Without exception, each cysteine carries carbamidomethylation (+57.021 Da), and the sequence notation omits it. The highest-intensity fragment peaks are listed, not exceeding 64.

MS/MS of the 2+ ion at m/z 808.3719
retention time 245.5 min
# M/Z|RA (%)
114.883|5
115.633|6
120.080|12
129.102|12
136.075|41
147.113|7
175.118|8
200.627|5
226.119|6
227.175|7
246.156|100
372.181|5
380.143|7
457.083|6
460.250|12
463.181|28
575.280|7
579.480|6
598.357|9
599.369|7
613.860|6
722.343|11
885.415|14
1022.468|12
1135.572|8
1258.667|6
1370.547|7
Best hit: [+42.0106]-SSYTLHYFDVDAR
How sure: confident
Next best: none close
Modifications: acetylation on the N-terminus | Elemental formula: C73H102N18O24 | Precursor error: -1.4 ppm | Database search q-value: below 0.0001 | Measured neutral mass: 1614.729 Da | Order not shown by the fragments: S1-Y3, V10-D11
Interpreted peaks:
- y1, 175.118
- y2, 246.156
- y4, 460.250
- y5, 575.280
- y6, 722.343
- y7, 885.415
- y8, 1022.468
- y9, 1135.572
- b3, 380.143
- b4-H2O, 463.181
- imm F, 120.080
- imm Y, 136.075

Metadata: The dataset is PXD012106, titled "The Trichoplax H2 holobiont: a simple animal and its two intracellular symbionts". This one is from Trichoplax sp. H2. Experimental condition: material: whole animals. Cleavage enzyme: trypsin. The fragmentation method was HCD, and the measurements were made on Q Exactive.